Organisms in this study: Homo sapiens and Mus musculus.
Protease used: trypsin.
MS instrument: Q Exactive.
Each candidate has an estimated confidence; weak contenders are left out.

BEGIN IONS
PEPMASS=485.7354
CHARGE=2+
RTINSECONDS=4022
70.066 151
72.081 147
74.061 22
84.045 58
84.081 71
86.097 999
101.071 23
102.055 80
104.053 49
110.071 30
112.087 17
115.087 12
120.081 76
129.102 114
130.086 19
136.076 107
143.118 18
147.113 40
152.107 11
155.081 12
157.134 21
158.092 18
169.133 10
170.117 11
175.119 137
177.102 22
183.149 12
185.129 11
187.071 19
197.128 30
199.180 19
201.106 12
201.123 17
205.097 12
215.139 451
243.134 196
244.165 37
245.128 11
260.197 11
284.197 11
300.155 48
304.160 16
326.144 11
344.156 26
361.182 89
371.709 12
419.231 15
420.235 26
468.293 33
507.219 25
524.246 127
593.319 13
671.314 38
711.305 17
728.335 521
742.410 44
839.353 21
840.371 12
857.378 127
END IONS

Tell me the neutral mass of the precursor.
969.456 Da, found by subtracting 1.00728 from the m/z and multiplying the difference by 2.

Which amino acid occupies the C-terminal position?
Residue: arginine (R).

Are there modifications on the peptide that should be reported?
Negative.

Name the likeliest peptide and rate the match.
LEGFYGER, probability 99%

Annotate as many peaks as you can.
y1 +R = 175.12, y2 +E = 304.16, y3 +G = 361.18, y4 +Y = 524.25, y5 +F = 671.31, y6 +G = 728.34, y7 +E = 857.38, b2 +LE = 243.13, b3 +G = 300.16, y1-NH3 = 158.09, y3-NH3 = 344.16, y4-NH3 = 507.22, y6-NH3 = 711.31, a2 = 215.14, int GF-CO = 177.10, int EG = 187.07, int GF = 205.10, immonium E-H2O = 84.05, immonium L/I = 86.10, immonium E = 102.06, immonium R-NH3 = 112.09, immonium F = 120.08, immonium Y = 136.08

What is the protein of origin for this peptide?
Dedicator of cytokinesis protein 7 (DOCK7, Q96N67, Homo sapiens), residues 1877 to 1884 (not unique: other genes encoding it, 1).

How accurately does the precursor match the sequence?
The error is +0.7 ppm relative to the theoretical m/z of 485.7351.

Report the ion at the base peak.
Peak m/z 86.097 -> immonium L/I: the immonium ion of leucine or isoleucine.

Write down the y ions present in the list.
y1, y2, y3, y4, y5, y6 and y7.